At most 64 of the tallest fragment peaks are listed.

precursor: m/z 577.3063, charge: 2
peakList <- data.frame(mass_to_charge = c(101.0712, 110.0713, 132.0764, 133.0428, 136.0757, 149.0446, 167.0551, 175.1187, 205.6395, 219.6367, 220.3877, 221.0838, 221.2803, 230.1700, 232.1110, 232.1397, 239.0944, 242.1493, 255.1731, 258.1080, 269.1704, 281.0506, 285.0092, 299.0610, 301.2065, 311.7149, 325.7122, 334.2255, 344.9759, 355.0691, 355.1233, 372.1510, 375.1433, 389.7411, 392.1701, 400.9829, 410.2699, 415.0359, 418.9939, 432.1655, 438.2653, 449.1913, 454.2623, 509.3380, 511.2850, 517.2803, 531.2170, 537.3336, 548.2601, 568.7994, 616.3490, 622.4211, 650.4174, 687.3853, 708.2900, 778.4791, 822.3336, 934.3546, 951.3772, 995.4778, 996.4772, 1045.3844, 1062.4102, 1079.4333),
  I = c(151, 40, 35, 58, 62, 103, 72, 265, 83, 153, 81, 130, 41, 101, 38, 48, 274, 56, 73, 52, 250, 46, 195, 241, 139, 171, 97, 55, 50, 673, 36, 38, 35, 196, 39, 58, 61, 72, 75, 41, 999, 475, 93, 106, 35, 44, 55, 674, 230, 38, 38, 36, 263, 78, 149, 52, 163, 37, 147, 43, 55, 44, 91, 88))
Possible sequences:
1. (+229.16)-SEAVAYER | 0.90
Modifications: a TMT 6/10/11-plex tag on the N-terminus | Calculated mass: 1152.5978 Da | Precursor error: +0.2 ppm | Backbone bonds with an ion: 4 of 7 | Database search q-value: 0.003 | Protein match: ATP-binding protein (E8L03_08515, A0ABX6NEC8) | Position in protein: 160-167 | Precursor neutral mass: 1152.598 Da
Annotation:
mz,ion
136.0757,immonium Y
175.1187,y1
230.1700,whole tag
517.2803,b3
568.7994,precursor-NH3++
616.3490,b4
687.3853,b5

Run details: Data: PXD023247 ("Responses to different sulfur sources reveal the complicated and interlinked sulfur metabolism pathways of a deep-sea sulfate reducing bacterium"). The material is from Oceanidesulfovibrio marinus. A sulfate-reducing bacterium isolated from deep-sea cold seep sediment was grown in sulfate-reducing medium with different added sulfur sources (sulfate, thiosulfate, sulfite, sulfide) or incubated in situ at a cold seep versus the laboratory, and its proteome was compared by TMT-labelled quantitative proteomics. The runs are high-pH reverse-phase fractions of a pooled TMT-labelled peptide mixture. The sample: run type: fraction series; strain: CS1; material: cells. Protein digestion was performed with trypsin. The peptide ions were fragmented by HCD; the mass spectrometer was Q Exactive Plus.